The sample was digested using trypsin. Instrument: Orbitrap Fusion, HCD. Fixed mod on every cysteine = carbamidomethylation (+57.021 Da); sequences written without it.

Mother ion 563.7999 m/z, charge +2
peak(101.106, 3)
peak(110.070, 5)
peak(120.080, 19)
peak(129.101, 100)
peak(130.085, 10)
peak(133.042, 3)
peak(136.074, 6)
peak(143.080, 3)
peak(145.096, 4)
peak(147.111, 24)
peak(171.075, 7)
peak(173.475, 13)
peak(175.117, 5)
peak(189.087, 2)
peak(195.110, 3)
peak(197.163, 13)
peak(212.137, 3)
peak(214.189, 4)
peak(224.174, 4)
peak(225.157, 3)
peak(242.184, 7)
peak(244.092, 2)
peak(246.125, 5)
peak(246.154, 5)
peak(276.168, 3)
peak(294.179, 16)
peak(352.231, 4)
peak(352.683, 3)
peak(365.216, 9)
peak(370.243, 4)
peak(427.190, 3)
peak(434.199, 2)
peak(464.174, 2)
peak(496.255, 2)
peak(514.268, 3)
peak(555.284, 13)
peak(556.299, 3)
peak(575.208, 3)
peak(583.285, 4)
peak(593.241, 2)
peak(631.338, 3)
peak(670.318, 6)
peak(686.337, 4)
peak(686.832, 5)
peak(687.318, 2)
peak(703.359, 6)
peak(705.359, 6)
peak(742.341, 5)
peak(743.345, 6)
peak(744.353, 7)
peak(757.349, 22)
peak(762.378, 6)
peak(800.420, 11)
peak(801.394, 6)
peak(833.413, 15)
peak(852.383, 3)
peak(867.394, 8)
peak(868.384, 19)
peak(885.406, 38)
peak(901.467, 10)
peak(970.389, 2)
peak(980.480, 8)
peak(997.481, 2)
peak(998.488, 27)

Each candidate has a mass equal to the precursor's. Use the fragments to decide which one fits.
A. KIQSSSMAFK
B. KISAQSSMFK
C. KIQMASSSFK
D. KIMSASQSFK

Select A (KIQSSSMAFK).

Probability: 99%
Explained peaks:
147.111  y1 +K
294.179  y2 +F
365.216  y3 +A
496.255  y4 +M
583.285  y5 +S
670.318  y6 +S
757.349  y7 +S
885.406  y8 +Q
998.488  y9 +I
242.184  b2 +KI
370.243  b3 +Q
631.338  b6 +SSS
762.378  b7 +M
833.413  b8 +A
980.480  b9 +F
129.101  y1-H2O
130.085  y1-NH3
276.168  y2-H2O
867.394  y8-H2O
868.384  y8-NH3
434.199  y8-H2O++
224.174  b2-H2O
225.157  b2-NH3
352.231  b3-H2O
101.106  a1
214.189  a2
555.284  precursor-NH3++
120.080  immonium F